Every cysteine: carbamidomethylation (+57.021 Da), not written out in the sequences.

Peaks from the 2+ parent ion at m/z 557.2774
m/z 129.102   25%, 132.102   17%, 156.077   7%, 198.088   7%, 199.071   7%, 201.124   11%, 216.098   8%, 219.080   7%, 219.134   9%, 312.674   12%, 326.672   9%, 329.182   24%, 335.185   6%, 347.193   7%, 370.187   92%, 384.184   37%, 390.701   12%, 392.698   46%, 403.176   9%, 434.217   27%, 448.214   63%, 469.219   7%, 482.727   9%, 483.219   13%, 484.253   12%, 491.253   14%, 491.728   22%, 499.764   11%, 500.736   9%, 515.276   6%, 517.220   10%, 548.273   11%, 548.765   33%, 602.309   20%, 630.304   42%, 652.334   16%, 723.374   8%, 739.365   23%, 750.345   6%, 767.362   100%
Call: DMRNLHQSL
ID confidence: near certain, 99%
Runners-up: -
PTMs: none
Precursor error: +0.5 ppm
Explained intensity: 65%
Protein: ubiquitinyl hydrolase 1 (LOC113498786, A0A7E5W283)
Location: 1891-1899
Protein's organism: Trichoplusia ni
Neutral mass: 1112.540 Da
Stretches of unproven order: M2-R3
Interpreted peaks:
132.102,y1
219.134,y2
347.193,y3
484.253,y4
499.764,y8(2+)
403.176,b3
517.220,b4
630.304,b5
767.362,b6
384.184,b6(2+)
448.214,b7(2+)
491.728,b8(2+)
201.124,y2-H2O
329.182,y3-H2O
491.253,y8-NH3(2+)
482.727,b8-H2O(2+)
483.219,b8-NH3(2+)
219.080,a2
602.309,a5
739.365,a6
548.273,precursor-H2O(2+)
548.765,precursor-NH3(2+)
198.088,internal QS-H2O
216.098,internal QS
515.276,internal MRNL

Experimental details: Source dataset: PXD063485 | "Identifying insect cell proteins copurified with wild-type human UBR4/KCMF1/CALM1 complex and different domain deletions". The origin of the sample is Trichoplusia ni. Experimental condition: strain: High Five cells; material: purified recombinant human UBR4/KCMF1/CALM1 complex with copurified insect proteins; extract: HisTrap affinity and size-exclusion purification. Enzymatic digestion was performed using Asp-N. The fragmentation method was HCD, and the measurements were made on Orbitrap Exploris 480.